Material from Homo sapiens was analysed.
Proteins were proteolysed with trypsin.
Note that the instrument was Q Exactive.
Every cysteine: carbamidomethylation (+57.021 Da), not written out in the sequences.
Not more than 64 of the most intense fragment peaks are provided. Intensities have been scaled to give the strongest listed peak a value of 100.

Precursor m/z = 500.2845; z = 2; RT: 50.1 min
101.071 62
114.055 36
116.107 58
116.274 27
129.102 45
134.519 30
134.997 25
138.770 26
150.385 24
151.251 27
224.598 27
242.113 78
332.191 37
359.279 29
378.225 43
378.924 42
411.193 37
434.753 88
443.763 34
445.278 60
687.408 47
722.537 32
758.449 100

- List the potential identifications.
  (ac)-AQAK(gg)INAK (firm, 99%)

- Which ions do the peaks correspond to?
  758.449 → y6
242.113 → b2
101.071 → Q immonium
445.278 → y4
687.408 → y5
129.102 → y1-H2O
332.191 → y3
114.055 → b1
443.763 → y7++

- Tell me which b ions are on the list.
  b1 and b2.

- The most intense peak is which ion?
  Ion y6 is the peak at m/z 758.449: the last 6 residues (AKINAK), charge 1+.

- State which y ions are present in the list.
  y3, y4, y5, y6 and y7.

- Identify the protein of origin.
  BAG family molecular chaperone regulator 2 (BAG2, O95816), residues 2 to 9.